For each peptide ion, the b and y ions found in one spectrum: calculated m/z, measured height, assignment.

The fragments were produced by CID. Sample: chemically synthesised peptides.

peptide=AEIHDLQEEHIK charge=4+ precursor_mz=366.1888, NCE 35
BEGIN PEAKS
133.090   1 "y3^3"
147.113   1 "y1"
176.104   1 "y4^3"
199.132   1 "y3^2"
201.087   9 "b2"
219.118   1 "y5^3"
226.119   1 "b4^2"
260.197   1 "y2"
263.653   3 "y4^2"
283.632   1 "b5^2"
299.499   1 "y7^3"
314.171   1 "b3"
328.174   1 "y5^2"
340.174   1 "b6^2"
383.528   5 "y9^3"
392.203   1 "y6^2"
397.256   1 "y3"
401.519   1 "b10^3"
404.203   1 "b7^2"
421.223   100 "y10^3"
439.214   1 "b11^3"
448.745   2 "y7^2"
451.230   1 "b4"
464.237   12 "y11^3"
468.725   1 "b8^2"
506.259   5 "y8^2"
526.298   1 "y4"
533.246   1 "b9^2"
566.257   1 "b5"
574.788   5 "y9^2"
601.775   1 "b10^2"
631.330   1 "y10^2"
655.341   2 "y5"
658.318   1 "b11^2"
679.341   1 "b6"
783.400   1 "y6"
807.400   1 "b7"
896.484   1 "y7"
936.442   1 "b8"
END PEAKS

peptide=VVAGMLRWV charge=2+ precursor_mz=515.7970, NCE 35
BEGIN PEAKS
199.144   28 "b2"
270.181   8 "b3"
287.179   7 "y4^2"
304.166   12 "y2"
327.203   3 "b4"
352.699   2 "y5^2"
364.218   1 "b7^2"
381.210   1 "y6^2"
416.729   20 "y7^2"
457.257   26 "b8^2"
458.243   17 "b5"
460.267   18 "y3"
466.263   4 "y8^2"
571.327   10 "b6"
573.351   33 "y4"
704.391   8 "y5"
727.428   22 "b7"
761.413   26 "y6"
832.450   100 "y7"
913.508   9 "b8"
931.518   2 "y8"
END PEAKS

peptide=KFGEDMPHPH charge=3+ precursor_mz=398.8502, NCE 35
BEGIN PEAKS
127.068   1 "y2^2"
156.077   22 "y1"
167.100   1 "b3^2"
195.598   17 "y3^2"
244.124   54 "y4^2"
253.130   39 "y2"
276.171   3 "b2"
289.134   2 "b5^2"
309.644   83 "y5^2"
367.158   12 "y6^2"
390.188   55 "y3"
403.181   1 "b7^2"
431.679   7 "y7^2"
460.190   31 "y8^2"
462.235   7 "b4"
471.711   12 "b8^2"
487.241   100 "y4"
520.237   8 "b9^2"
533.724   77 "y9^2"
577.262   82 "b5"
618.282   8 "y5"
708.302   14 "b6"
733.309   10 "y6"
805.355   1 "b7"
862.351   3 "y7"
919.373   3 "y8"
942.414   1 "b8"
END PEAKS

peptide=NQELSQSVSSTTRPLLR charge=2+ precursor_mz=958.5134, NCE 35
BEGIN PEAKS
288.203   1 "y2"
372.151   20 "b3"
401.287   2 "y3"
472.288   2 "y8^2"
485.235   10 "b4"
498.340   69 "y4"
515.804   1 "y9^2"
565.338   2 "y10^2"
572.267   3 "b5"
608.854   6 "y11^2"
654.441   7 "y5"
672.883   12 "y12^2"
700.326   5 "b6"
716.399   24 "y13^2"
755.489   9 "y6"
758.374   4 "b14^2"
772.941   100 "y14^2"
787.358   8 "b7"
814.916   1 "b15^2"
837.463   23 "y15^2"
856.536   13 "y7"
871.458   3 "b16^2"
886.427   5 "b8"
901.492   19 "y16^2"
943.568   40 "y8"
973.458   2 "b9"
1030.600   9 "y9"
1060.491   4 "b10"
1129.669   5 "y10"
1161.538   1 "b11"
1216.701   6 "y11"
1262.586   1 "b12"
1344.759   3 "y12"
1418.687   46 "b13"
1431.791   5 "y13"
1515.740   1 "b14"
1544.875   1 "y14"
1628.824   4 "b15"
1673.918   1 "y15"
1741.908   42 "b16"
END PEAKS

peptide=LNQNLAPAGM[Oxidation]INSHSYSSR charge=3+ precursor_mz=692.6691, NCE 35
BEGIN PEAKS
228.134   2 "b2"
262.151   1 "y2"
349.183   1 "y3"
356.193   3 "b3"
368.672   1 "y6^2"
412.188   1 "y7^2"
469.210   1 "y8^2"
470.236   5 "b4"
512.246   2 "y4"
525.752   1 "y9^2"
583.320   22 "b5"
599.269   5 "y10^2"
599.278   5 "y5"
627.780   5 "y11^2"
654.357   15 "b6"
663.299   1 "y12^2"
711.825   100 "y13^2"
736.337   1 "y6"
739.364   1 "b14^2"
747.344   99 "y14^2"
751.410   4 "b7"
782.880   1 "b15^2"
803.886   20 "y15^2"
822.447   1 "b8"
823.369   1 "y7"
860.907   33 "y16^2"
864.412   1 "b16^2"
879.468   6 "b9"
907.928   1 "b17^2"
924.937   23 "y17^2"
937.412   2 "y8"
951.444   1 "b18^2"
981.958   1 "y18^2"
1026.504   1 "b10"
1050.496   1 "y9"
1139.588   1 "b11"
1197.532   1 "y10"
1254.553   1 "y11"
1325.590   1 "y12"
1422.643   1 "y13"
END PEAKS

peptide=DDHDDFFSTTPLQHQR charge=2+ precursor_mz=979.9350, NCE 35
BEGIN PEAKS
303.178   3 "y2"
368.120   7 "b3"
440.236   16 "y3"
483.147   13 "b4"
490.175   2 "b8^2"
490.767   2 "y8^2"
534.283   2 "y9^2"
568.295   9 "y4"
591.223   1 "b10^2"
598.174   22 "b5"
681.352   4 "y11^2"
681.379   4 "y5"
696.291   1 "b12^2"
738.865   1 "y12^2"
745.242   22 "b6"
760.320   3 "b13^2"
778.432   100 "y6"
796.379   8 "y13^2"
864.908   97 "y14^2"
879.480   33 "y7"
892.311   39 "b7"
922.422   37 "y15^2"
979.343   1 "b8"
980.527   1 "y8"
1067.559   60 "y9"
1080.391   6 "b9"
1181.438   16 "b10"
1214.628   32 "y10"
1278.491   1 "b11"
1361.696   39 "y11"
1391.575   5 "b12"
1476.723   23 "y12"
1519.634   7 "b13"
1591.750   5 "y13"
1656.693   6 "b14"
1784.751   4 "b15"
END PEAKS

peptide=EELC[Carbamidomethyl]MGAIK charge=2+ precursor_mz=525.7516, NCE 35
BEGIN PEAKS
147.113   1 "y1"
259.092   7 "b2"
260.152   24 "y5^2"
260.197   24 "y2"
331.234   10 "y3"
340.167   8 "y6^2"
372.177   4 "b3"
388.255   100 "y4"
396.709   78 "y7^2"
461.230   3 "y8^2"
519.296   90 "y5"
532.207   1 "b4"
663.248   2 "b5"
679.327   73 "y6"
720.269   1 "b6"
791.306   3 "b7"
792.411   23 "y7"
904.390   6 "b8"
921.453   1 "y8"
END PEAKS

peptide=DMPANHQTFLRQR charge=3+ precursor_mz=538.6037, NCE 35
BEGIN PEAKS
152.092   1 "y2^2"
175.119   2 "y1"
230.143   1 "y3^2"
247.075   3 "b2"
303.178   1 "y2"
333.637   1 "b6^2"
344.127   1 "b3"
360.219   1 "y5^2"
397.666   1 "b7^2"
410.743   1 "y6^2"
415.165   1 "b4"
448.190   2 "b8^2"
459.279   2 "y3"
521.724   13 "b9^2"
543.302   1 "y8^2"
572.363   1 "y4"
578.266   1 "b10^2"
600.323   6 "y9^2"
635.842   6 "y10^2"
656.317   1 "b11^2"
666.266   1 "b6"
684.368   100 "y11^2"
719.431   1 "y5"
720.346   2 "b12^2"
749.888   1 "y12^2"
794.325   1 "b7"
820.479   1 "y6"
895.373   1 "b8"
948.537   1 "y7"
1042.441   1 "b9"
1199.639   1 "y9"
END PEAKS

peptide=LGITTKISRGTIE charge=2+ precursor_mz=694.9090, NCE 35
BEGIN PEAKS
261.145   3 "y2"
284.197   4 "b3"
362.192   1 "y3"
385.245   6 "b4"
388.219   1 "y7^2"
419.214   2 "y4"
452.267   7 "y8^2"
486.292   12 "b5"
502.790   4 "y9^2"
514.317   3 "b10^2"
553.314   30 "y10^2"
564.840   16 "b11^2"
575.315   14 "y5"
609.856   17 "y11^2"
614.387   11 "b6"
621.382   55 "b12^2"
638.367   18 "y12^2"
662.347   67 "y6"
727.471   18 "b7"
775.431   100 "y7"
814.503   7 "b8"
903.526   51 "y8"
970.604   10 "b9"
1004.573   41 "y9"
1027.626   3 "b10"
1105.621   24 "y10"
1128.674   8 "b11"
1218.705   1 "y11"
1241.758   2 "b12"
1275.727   1 "y12"
END PEAKS

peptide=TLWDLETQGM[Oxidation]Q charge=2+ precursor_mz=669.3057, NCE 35
BEGIN PEAKS
215.139   2 "b2"
294.112   3 "y2"
351.133   9 "y3"
401.218   4 "b3"
479.192   6 "y4"
516.245   6 "b4"
580.240   100 "y5"
629.329   24 "b5"
709.282   29 "y6"
758.372   90 "b6"
822.366   6 "y7"
859.420   7 "b7"
937.393   9 "y8"
987.478   10 "b8"
1044.500   2 "b9"
1123.472   1 "y9"
1191.535   7 "b10"
END PEAKS

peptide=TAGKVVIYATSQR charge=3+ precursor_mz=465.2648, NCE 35
BEGIN PEAKS
173.092   14 "b2"
175.119   5 "y1"
195.608   1 "y3^2"
229.142   1 "b5^2"
230.114   1 "b3"
246.132   11 "y4^2"
278.676   4 "b6^2"
281.651   12 "y5^2"
303.178   13 "y2"
335.218   38 "b7^2"
358.208   7 "b4"
363.182   49 "y6^2"
390.210   57 "y3"
416.750   63 "b8^2"
419.725   6 "y7^2"
452.269   86 "b9^2"
457.277   14 "b5"
469.259   2 "y8^2"
491.257   100 "y4"
502.792   24 "b10^2"
546.308   10 "b11^2"
556.345   23 "b6"
562.294   57 "y5"
610.338   5 "b12^2"
611.351   70 "y11^2"
646.870   7 "y12^2"
669.429   69 "b7"
725.358   22 "y6"
832.493   21 "b8"
838.442   1 "y7"
903.530   6 "b9"
1004.578   1 "b10"
END PEAKS